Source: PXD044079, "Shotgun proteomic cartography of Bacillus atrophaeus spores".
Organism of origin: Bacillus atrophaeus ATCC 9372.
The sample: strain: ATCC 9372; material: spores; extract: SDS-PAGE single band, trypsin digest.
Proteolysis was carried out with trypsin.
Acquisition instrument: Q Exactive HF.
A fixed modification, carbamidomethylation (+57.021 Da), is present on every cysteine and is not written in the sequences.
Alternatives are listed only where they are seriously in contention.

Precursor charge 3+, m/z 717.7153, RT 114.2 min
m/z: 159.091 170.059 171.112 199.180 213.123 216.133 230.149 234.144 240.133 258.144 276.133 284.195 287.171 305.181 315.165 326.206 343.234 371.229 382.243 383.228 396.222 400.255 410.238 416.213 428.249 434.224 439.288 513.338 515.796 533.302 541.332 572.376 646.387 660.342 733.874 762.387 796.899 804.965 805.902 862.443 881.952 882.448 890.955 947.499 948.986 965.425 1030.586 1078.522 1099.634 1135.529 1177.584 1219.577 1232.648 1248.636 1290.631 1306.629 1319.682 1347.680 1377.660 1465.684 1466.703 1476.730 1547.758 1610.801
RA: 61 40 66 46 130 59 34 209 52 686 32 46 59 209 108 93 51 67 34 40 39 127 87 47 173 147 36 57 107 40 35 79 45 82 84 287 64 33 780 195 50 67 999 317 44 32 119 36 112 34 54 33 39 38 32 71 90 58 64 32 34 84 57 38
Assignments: 890.955 y17++, 805.902 y15++, 258.144 b3, 947.499 y18++, 762.387 y14++, 305.181 y3, 234.144 y2, 862.443 y16++, 428.249 b5, 434.224 y4, 400.255 a5, 1030.586 y9, 315.165 internal GISG, 515.796 y9++, 1319.682 y12, 410.238 b5-H2O, 733.874 y13++, 660.342 y12++, 882.448 y17-NH3++, 371.229 b4, 171.112 internal GL, 796.899 y15-H2O++, 216.133 y2-H2O, 287.171 y3-H2O, 513.338 a6, 240.133 b3-H2O, 343.234 a4, 881.952 y17-H2O++, 416.213 y4-H2O, 284.195 internal GLL, 1232.648 y11, 1610.801 y15, 541.332 b6, 230.149 a3
Rank 1: SGLLGISGFSSDLRDIVEASK
Certainty: 0.99
PTMs: none
Monoisotopic mass: 2150.1219 Da
Intensity explained: 78%
Bond coverage: 12 of 20
Source protein: Acetate kinase (ackA, A0ABN3ZCA5)
Position in protein: 270-290
Organism: Bacillus atrophaeus
Order taken from the database: S1-L3, S11-D12, L13-V17, S20-K21